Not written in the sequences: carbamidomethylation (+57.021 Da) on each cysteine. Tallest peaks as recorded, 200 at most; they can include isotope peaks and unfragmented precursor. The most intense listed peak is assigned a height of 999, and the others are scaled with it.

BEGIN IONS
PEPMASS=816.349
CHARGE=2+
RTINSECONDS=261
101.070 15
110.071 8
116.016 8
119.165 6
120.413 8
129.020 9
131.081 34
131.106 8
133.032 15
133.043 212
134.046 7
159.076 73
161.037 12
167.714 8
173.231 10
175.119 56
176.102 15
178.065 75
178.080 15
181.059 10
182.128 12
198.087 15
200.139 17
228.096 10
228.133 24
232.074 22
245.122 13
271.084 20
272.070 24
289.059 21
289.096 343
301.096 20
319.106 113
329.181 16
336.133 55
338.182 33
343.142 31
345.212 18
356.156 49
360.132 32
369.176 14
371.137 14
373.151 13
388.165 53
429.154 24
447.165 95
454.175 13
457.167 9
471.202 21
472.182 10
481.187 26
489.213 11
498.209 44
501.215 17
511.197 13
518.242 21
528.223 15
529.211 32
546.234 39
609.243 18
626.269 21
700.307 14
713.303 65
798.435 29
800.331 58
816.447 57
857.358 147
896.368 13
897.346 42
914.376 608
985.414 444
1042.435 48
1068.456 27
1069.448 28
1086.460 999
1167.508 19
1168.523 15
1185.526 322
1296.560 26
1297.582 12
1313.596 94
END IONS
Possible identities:
1) SACQVTAGGSSQCYR (high)
PTMs: only the fixed ones
Intensity explained: 84%
Bond coverage: 13 of 14
Measured neutral mass: 1630.683 Da
Stretches of unproven order: S1-A2
Ions assigned:
mz,ion
101.070,Imm-Q
131.081,a2
133.043,Imm-C(cam)
134.046,Imm-C(cam) 13C
159.076,b2
175.119,y1
200.139,int. QV-CO
228.133,int. QV
232.074,int. AC
289.096,int. CQ
301.096,b3-H2O
319.106,b3
329.181,int. QVT
338.182,y2
360.132,int. ACQ
388.165,int. CQV
429.154,b4-H2O
447.165,b4
481.187,y3-NH3
489.213,int. CQVT
498.209,y3
518.242,a5
528.223,b5-H2O
529.211,b5-NH3
546.234,b5
609.243,y4-NH3
626.269,y4
700.307,b7-H2O
713.303,y5
800.331,y6
857.358,y7
896.368,y8-H2O
897.346,y8-NH3
914.376,y8
985.414,y9
1068.456,y10-H2O
1086.460,y10
1167.508,y11-H2O
1185.526,y11
1296.560,y12-NH3
1313.596,y12

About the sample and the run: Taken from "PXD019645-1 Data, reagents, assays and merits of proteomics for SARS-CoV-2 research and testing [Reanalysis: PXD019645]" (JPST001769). Digestion: trypsin. Mass spectrometer: Orbitrap Fusion Lumos.